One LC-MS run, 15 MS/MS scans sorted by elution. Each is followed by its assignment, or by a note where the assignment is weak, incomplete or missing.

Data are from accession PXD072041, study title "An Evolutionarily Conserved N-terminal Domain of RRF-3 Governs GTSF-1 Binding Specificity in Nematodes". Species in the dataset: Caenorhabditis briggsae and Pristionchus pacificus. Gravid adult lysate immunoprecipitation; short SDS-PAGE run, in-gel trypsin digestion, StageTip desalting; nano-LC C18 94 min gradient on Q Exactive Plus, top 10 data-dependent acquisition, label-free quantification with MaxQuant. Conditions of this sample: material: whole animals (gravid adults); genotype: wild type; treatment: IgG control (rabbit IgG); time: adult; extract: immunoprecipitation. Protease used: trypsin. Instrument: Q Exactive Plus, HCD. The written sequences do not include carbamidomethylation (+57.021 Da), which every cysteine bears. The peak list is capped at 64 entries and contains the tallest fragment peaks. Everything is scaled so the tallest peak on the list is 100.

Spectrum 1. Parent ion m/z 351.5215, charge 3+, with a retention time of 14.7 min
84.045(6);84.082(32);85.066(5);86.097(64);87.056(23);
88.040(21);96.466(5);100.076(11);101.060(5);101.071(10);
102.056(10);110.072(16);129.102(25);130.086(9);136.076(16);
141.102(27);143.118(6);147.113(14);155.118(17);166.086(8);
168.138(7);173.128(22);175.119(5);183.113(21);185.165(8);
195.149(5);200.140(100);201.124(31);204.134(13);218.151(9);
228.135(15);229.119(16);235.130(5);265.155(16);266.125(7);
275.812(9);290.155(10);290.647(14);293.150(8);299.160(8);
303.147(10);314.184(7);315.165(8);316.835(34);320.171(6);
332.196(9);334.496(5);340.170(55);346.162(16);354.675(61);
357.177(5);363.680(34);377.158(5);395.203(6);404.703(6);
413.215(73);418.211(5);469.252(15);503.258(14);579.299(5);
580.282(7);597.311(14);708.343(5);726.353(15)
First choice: NIVEQHQGK
Estimated probability: 99%
Elemental formula: C44H73N15O15 | Calculated monoisotopic mass: 1051.5411 Da | Cleavages seen: 7 of 8 | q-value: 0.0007 | Precursor neutral mass: 1051.543 Da
Fragment annotation:
immonium E-H2O 84.05
immonium K-NH3 84.08
immonium L/I 86.10
a(1) 87.06
immonium Q 101.07
immonium E 102.06
immonium H 110.07
y(1)-H2O 129.10
y(1)-NH3 130.09
y(1) 147.11
a(2) 200.14
internal-VE-CO 201.12
y(2) 204.13
b(2) 228.14
internal-VE 229.12
y(4)++ 235.13
internal-QH 266.13
y(7)+++ 275.81
y(5)-NH3++ 290.65
y(5)++ 299.16
y(3)-H2O 314.18
y(3)-NH3 315.17
y(3) 332.20
y(6)-H2O++ 354.68
internal-VEQ 357.18
y(6)++ 363.68
y(7)-NH3++ 404.70
y(7)++ 413.22
y(4) 469.25
y(5)-NH3 580.28
y(5) 597.31
y(6)-H2O 708.34
y(6) 726.35

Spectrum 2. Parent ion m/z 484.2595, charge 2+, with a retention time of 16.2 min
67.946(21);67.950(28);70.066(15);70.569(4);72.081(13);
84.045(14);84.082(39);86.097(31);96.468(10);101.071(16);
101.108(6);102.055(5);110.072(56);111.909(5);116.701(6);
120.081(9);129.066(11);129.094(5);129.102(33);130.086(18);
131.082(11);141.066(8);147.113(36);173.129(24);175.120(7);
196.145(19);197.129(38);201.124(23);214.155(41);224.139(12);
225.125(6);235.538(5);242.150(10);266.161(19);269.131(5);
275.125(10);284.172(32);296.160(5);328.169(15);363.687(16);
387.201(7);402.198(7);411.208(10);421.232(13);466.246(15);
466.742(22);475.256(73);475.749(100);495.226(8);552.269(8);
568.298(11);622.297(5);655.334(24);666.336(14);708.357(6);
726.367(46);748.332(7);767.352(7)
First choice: QLASFHHK
Estimated probability: 99%
Elemental formula: C44H66N14O11 | Calculated monoisotopic mass: 966.5035 Da | Cleavages seen: 6 of 7 | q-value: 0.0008 | Precursor neutral mass: 966.504 Da
Fragment annotation:
immonium Q-NH3 84.05
immonium K-NH3 84.08
immonium L/I 86.10
a(1) 101.07
immonium K 101.11
immonium H 110.07
immonium F 120.08
y(1)-H2O 129.10
y(1)-NH3 130.09
y(1) 147.11
a(2) 214.16
b(2)-H2O 224.14
b(2)-NH3 225.13
b(2) 242.15
y(2)-H2O 266.16
internal-HH 275.13
y(2) 284.17
b(3)-NH3 296.16
y(5)++ 328.17
y(6)++ 363.69
b(7)-H2O++ 402.20
b(7)++ 411.21
y(3) 421.23
prec-H2O++ 475.26
prec-NH3++ 475.75
y(4) 568.30
y(5) 655.33
b(6)-H2O 666.34
y(6)-H2O 708.36
y(6) 726.37

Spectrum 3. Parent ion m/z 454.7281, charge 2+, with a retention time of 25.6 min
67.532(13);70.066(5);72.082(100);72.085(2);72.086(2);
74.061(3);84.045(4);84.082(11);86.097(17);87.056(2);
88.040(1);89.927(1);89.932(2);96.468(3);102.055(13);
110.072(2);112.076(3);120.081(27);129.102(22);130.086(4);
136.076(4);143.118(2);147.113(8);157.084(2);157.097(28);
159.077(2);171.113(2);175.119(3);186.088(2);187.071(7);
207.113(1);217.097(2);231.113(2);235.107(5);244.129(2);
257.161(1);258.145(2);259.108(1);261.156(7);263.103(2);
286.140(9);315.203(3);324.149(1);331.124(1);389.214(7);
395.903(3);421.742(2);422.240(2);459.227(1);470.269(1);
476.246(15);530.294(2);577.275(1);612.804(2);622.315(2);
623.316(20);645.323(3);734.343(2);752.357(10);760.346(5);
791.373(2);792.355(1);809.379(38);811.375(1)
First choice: unidentified
Precursor neutral mass: 907.442 Da

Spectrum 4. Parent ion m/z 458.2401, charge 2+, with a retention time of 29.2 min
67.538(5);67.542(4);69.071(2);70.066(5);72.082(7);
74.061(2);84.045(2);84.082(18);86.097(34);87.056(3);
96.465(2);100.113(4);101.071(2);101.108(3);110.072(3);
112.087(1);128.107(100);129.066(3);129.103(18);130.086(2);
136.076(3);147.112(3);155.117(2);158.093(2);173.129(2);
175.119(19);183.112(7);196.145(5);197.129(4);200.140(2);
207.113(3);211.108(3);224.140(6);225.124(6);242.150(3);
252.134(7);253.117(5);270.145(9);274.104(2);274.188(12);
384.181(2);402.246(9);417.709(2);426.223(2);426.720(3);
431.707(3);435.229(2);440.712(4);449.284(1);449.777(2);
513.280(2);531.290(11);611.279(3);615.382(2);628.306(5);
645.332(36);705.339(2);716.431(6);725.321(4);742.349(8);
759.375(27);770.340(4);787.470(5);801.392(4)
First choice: RNNEQVR
Estimated probability: 95%
Elemental formula: C35H62N16O13 | Calculated monoisotopic mass: 914.4682 Da | Cleavages seen: 6 of 6 | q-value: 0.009 | Precursor neutral mass: 914.466 Da
Fragment annotation:
immonium V 72.08
immonium E-H2O 84.05
immonium N 87.06
immonium Q 101.07
immonium R-NH3 112.09
y(1)-NH3 158.09
y(1) 175.12
y(2) 274.19
y(3) 402.25
y(4)-H2O 513.28
y(4) 531.29
y(5)-NH3 628.31
y(5) 645.33
y(6)-NH3 742.35
y(6) 759.38

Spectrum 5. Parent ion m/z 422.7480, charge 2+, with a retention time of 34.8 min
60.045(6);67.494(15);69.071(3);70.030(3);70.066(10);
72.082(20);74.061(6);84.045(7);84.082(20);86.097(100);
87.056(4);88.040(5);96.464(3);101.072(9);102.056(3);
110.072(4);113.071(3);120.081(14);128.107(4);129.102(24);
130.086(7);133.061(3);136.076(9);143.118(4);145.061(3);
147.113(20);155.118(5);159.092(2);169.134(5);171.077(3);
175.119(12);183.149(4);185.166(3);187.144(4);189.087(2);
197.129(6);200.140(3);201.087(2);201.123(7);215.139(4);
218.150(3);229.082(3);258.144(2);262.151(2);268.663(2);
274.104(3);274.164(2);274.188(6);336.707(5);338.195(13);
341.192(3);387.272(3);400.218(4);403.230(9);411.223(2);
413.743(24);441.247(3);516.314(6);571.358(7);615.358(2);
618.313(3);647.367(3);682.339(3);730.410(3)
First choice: QSLINAAK
Estimated probability: 65%
Precursor neutral mass: 843.481 Da
Fragment annotation:
immonium S 60.05
immonium Q-NH3 84.05
immonium K-NH3 84.08
immonium L/I 86.10
immonium N 87.06
a(1) 101.07
y(1)-H2O 129.10
y(1)-NH3 130.09
y(1) 147.11
y(2)-H2O 200.14
y(2)-NH3 201.12
y(2) 218.15
y(4) 403.23
prec-H2O++ 413.74
y(5) 516.31

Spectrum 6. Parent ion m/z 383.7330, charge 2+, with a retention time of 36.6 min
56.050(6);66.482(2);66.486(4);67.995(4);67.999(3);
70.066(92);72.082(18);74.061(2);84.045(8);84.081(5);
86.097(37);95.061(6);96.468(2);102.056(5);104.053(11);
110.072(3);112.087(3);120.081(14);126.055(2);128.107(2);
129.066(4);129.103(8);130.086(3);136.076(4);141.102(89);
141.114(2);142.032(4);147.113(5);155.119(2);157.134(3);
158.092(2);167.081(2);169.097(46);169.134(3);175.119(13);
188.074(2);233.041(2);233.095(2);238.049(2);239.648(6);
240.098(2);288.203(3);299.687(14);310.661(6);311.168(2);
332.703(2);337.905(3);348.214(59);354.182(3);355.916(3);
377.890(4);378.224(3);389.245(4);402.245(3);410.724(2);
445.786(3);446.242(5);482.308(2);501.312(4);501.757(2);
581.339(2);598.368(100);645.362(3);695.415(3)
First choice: APPVNLR
Estimated probability: 95%
Elemental formula: C34H59N11O9 | Calculated monoisotopic mass: 765.4497 Da | Cleavages seen: 6 of 6 | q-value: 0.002 | Precursor neutral mass: 765.451 Da
Fragment annotation:
immonium P 70.07
immonium V 72.08
immonium L/I 86.10
immonium R-NH3 112.09
a(2) 141.10
y(1)-NH3 158.09
b(2) 169.10
y(1) 175.12
y(2) 288.20
y(5)++ 299.69
y(6)++ 348.21
y(3) 402.25
y(4) 501.31
y(5)-NH3 581.34
y(5) 598.37
y(6) 695.42

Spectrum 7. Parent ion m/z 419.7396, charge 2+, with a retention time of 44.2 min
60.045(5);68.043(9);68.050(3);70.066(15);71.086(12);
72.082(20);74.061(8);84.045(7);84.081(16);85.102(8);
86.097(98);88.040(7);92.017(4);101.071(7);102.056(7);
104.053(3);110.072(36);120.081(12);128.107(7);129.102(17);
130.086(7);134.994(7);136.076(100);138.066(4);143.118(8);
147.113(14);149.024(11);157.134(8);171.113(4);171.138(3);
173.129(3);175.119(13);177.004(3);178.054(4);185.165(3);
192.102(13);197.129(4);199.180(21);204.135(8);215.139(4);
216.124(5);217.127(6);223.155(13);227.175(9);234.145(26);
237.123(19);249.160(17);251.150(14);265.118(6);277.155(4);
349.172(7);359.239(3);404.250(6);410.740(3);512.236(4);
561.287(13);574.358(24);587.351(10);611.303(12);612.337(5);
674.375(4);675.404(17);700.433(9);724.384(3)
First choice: YTGIGLSK
Estimated probability: 70%
Precursor neutral mass: 837.465 Da
Fragment annotation:
immonium S 60.05
immonium T 74.06
immonium K-NH3 84.08
immonium L/I 86.10
y(1)-H2O 129.10
y(1)-NH3 130.09
immonium Y 136.08
internal-GI-CO 143.12
y(1) 147.11
internal-GI 171.11
y(2) 234.15
a(2) 237.12
b(2) 265.12
y(4) 404.25
y(6) 574.36
y(7) 675.40

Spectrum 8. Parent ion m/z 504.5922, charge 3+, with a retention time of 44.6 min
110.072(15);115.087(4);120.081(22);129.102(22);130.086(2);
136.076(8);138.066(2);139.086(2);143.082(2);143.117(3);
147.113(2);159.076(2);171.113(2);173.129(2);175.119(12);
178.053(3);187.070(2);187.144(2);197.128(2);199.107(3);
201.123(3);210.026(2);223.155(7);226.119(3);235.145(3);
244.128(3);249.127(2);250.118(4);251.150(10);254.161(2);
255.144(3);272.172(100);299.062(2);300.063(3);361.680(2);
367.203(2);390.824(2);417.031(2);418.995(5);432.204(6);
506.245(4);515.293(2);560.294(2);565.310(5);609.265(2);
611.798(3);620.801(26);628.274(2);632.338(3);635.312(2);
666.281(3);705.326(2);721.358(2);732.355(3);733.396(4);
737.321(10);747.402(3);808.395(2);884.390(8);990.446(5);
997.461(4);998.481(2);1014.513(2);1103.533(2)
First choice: HLNEDGAFIKDPR
Estimated probability: 95%
Elemental formula: C66H102N20O21 | Calculated monoisotopic mass: 1510.7528 Da | Cleavages seen: 8 of 12 | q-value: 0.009 | Precursor neutral mass: 1510.755 Da
Fragment annotation:
immonium H 110.07
immonium F 120.08
y(1) 175.12
a(2) 223.16
internal-KD 244.13
b(2) 251.15
y(2)-H2O 254.16
y(2)-NH3 255.14
y(2) 272.17
y(4) 515.29
b(5) 609.27
b(11)-H2O++ 611.80
b(11)++ 620.80
b(6) 666.28
b(7) 737.32
b(8) 884.39

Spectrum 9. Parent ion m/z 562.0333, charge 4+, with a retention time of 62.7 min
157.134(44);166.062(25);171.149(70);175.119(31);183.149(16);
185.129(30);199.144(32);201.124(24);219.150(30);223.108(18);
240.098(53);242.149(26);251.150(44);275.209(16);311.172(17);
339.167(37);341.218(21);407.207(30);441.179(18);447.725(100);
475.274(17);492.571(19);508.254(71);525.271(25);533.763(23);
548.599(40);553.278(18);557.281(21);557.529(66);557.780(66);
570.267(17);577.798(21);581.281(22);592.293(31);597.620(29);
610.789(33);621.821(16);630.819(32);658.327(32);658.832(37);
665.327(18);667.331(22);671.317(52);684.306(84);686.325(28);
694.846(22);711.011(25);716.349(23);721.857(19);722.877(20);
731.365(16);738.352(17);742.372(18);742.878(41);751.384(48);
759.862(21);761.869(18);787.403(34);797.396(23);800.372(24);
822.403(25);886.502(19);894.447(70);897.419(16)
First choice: QQVVFPAHEDSIPINEHER
Estimated probability: 90%
Elemental formula: C98H149N29O32 | Calculated monoisotopic mass: 2244.0923 Da | Cleavages seen: 8 of 18 | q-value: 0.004 | Precursor neutral mass: 2244.104 Da
Fragment annotation:
y(1) 175.12
b(2)-NH3 240.10
b(3)-NH3 339.17
y(7)++ 447.73
y(12)+++ 492.57
y(14)+++ 548.60
prec-H2O++++ 557.53
prec-NH3++++ 557.78
y(4) 570.27
y(15)+++ 597.62
b(11)-H2O++ 610.79
b(12)-H2O++ 667.33
y(5) 684.31
b(13)-NH3++ 716.35
y(12)++ 738.35
y(6) 797.40
y(14)++ 822.40
y(7) 894.45

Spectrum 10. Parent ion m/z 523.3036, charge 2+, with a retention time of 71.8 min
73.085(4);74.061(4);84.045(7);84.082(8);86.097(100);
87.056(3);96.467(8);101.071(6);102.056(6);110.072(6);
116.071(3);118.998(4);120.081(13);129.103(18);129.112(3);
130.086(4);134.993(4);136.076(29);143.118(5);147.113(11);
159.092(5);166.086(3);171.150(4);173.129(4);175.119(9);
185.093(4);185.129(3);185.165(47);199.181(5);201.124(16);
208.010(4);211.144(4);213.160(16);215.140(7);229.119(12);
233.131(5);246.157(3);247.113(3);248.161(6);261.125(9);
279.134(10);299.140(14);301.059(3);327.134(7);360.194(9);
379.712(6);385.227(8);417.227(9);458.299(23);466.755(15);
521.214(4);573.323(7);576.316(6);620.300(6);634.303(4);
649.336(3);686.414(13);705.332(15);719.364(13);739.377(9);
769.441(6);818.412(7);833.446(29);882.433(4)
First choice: unknown
Precursor neutral mass: 1044.593 Da

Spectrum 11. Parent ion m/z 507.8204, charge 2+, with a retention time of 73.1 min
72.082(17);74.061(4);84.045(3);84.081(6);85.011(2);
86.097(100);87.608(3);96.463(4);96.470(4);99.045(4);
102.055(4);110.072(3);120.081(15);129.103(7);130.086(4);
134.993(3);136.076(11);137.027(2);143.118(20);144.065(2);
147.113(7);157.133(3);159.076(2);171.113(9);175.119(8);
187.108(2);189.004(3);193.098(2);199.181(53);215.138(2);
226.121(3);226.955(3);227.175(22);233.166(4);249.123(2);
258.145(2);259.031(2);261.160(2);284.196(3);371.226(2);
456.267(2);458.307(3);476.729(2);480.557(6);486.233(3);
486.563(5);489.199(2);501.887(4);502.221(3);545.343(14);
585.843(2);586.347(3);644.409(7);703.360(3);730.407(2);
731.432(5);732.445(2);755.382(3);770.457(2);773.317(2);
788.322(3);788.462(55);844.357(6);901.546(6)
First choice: LLGSVSAIVR
Estimated probability: 95%
Elemental formula: C45H83N13O13 | Calculated monoisotopic mass: 1013.6233 Da | Cleavages seen: 7 of 9 | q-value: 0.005 | Precursor neutral mass: 1013.626 Da
Fragment annotation:
immonium V 72.08
immonium L/I 86.10
internal-LG-CO 143.12
internal-SA 159.08
internal-LG 171.11
y(1) 175.12
internal-SV 187.11
a(2) 199.18
b(2) 227.18
internal-LGS 258.15
b(3) 284.20
b(4) 371.23
y(4) 458.31
y(5) 545.34
y(6) 644.41
y(8)-H2O 770.46
y(8) 788.46
y(9) 901.55

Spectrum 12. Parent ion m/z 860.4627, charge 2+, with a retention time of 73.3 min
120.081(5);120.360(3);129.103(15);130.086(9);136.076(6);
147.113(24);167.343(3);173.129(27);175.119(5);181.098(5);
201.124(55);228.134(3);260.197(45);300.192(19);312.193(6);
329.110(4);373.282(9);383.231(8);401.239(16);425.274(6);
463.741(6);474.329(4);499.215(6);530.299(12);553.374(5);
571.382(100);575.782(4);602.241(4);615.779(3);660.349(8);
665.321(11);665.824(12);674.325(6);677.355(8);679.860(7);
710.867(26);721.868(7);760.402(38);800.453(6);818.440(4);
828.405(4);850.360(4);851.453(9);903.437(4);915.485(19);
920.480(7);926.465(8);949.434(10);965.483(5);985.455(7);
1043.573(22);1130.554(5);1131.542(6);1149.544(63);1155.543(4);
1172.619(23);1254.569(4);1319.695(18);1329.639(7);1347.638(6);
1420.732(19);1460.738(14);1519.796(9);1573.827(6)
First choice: SIVTFEKDNDPTILK
Estimated probability: 99%
Elemental formula: C77H126N18O26 | Calculated monoisotopic mass: 1718.9091 Da | Cleavages seen: 12 of 14 | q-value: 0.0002 | Precursor neutral mass: 1718.911 Da
Fragment annotation:
immonium F 120.08
y(1)-H2O 129.10
y(1)-NH3 130.09
y(1) 147.11
a(2) 173.13
b(2) 201.12
y(2) 260.20
b(3) 300.19
internal-PTI 312.19
y(3) 373.28
b(4)-H2O 383.23
b(4) 401.24
internal-PTIL 425.27
y(4) 474.33
b(5)-H2O 530.30
y(5)-H2O 553.37
y(5) 571.38
y(11)++ 660.35
b(12)-H2O++ 665.32
b(12)-H2O++ 13C 665.82
b(12)++ 674.33
b(6) 677.36
y(12)++ 710.87
b(13)-H2O++ 721.87
y(13)++ 760.40
y(7) 800.45
prec-H2O++ 851.45
b(8)-NH3 903.44
y(8) 915.49
b(8) 920.48
y(9) 1043.57
b(10)-H2O 1131.54
b(10) 1149.54
y(10) 1172.62
y(11) 1319.70
b(12)-H2O 1329.64
b(12) 1347.64
y(12) 1420.73
b(13) 1460.74
y(13) 1519.80
b(14) 1573.83

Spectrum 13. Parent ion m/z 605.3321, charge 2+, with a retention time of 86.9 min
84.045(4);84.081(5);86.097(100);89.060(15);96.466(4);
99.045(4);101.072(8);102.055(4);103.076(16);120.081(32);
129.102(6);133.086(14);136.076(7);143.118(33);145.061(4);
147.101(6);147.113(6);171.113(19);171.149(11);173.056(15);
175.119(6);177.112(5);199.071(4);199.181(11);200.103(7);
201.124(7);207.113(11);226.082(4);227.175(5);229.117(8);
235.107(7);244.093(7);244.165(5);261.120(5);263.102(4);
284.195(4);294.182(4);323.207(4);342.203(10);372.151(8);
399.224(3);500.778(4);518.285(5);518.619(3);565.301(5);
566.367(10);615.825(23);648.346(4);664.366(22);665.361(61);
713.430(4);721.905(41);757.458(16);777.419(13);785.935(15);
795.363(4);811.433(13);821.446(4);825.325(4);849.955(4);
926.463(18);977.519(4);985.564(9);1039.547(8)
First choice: GIIDFPSSVFK
Estimated probability: 85%
Elemental formula: C58H88N12O16 | Calculated monoisotopic mass: 1208.6441 Da | Cleavages seen: 6 of 10 | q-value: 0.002 | Precursor neutral mass: 1208.650 Da
Fragment annotation:
immonium K-NH3 84.08
immonium L/I 86.10
immonium F 120.08
y(1)-H2O 129.10
a(2) 143.12
y(1) 147.11
b(2) 171.11
b(3) 284.20
y(2) 294.18
internal-IID 342.20
b(4) 399.22
y(6) 664.37
y(7) 811.43
y(8) 926.46
y(9) 1039.55

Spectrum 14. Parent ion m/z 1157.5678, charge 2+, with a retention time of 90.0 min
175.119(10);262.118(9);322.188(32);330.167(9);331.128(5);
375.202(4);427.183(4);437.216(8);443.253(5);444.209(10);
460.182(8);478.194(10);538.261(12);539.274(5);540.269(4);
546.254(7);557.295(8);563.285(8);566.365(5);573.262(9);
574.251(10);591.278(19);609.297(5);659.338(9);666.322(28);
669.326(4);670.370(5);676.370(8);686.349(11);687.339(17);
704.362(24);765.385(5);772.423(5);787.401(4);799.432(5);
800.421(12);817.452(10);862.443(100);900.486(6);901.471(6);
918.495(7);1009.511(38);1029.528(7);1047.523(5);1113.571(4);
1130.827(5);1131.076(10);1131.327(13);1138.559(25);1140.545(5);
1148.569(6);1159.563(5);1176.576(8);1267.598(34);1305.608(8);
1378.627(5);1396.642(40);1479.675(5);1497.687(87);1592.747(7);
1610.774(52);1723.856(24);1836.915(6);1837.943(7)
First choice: FNSELLLTEEEFPVGATDFR
Estimated probability: 99%
Elemental formula: C105H156N24O35 | Calculated monoisotopic mass: 2313.1165 Da | Cleavages seen: 17 of 19 | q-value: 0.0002 | Precursor neutral mass: 2313.121 Da
Fragment annotation:
y(1) 175.12
b(2) 262.12
y(2) 322.19
internal-SEL 330.17
y(3) 437.22
internal-SELL 443.25
internal-NSEL 444.21
b(4)-H2O 460.18
b(4) 478.19
y(4) 538.26
a(5) 563.29
b(5)-H2O 573.26
b(5)-NH3 574.25
b(5) 591.28
y(5) 609.30
y(6) 666.32
a(6) 676.37
b(6)-H2O 686.35
b(6)-NH3 687.34
b(6) 704.36
y(7) 765.39
b(7)-H2O 799.43
b(7)-NH3 800.42
b(7) 817.45
y(8) 862.44
b(8)-H2O 900.49
b(8)-NH3 901.47
b(8) 918.50
y(9) 1009.51
b(9)-H2O 1029.53
y(10) 1138.56
prec-H2O++ 1148.57
b(10)-NH3 1159.56
b(10) 1176.58
y(11) 1267.60
y(12)-H2O 1378.63
y(12) 1396.64
y(13)-H2O 1479.68
y(13) 1497.69
y(14)-H2O 1592.75
y(14) 1610.77
y(15) 1723.86

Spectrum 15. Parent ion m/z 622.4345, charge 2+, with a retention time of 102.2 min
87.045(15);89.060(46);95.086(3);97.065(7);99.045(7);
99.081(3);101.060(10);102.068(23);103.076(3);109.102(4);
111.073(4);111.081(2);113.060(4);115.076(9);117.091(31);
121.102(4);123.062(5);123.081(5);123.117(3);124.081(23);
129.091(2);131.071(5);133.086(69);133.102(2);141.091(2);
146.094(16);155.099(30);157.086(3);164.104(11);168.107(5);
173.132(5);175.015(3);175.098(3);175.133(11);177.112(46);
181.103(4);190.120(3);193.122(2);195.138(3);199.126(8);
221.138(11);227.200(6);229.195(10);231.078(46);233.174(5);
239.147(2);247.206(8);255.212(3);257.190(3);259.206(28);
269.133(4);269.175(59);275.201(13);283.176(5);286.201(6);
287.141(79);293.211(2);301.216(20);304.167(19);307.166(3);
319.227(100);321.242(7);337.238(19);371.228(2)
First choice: unidentified
Precursor neutral mass: 1242.854 Da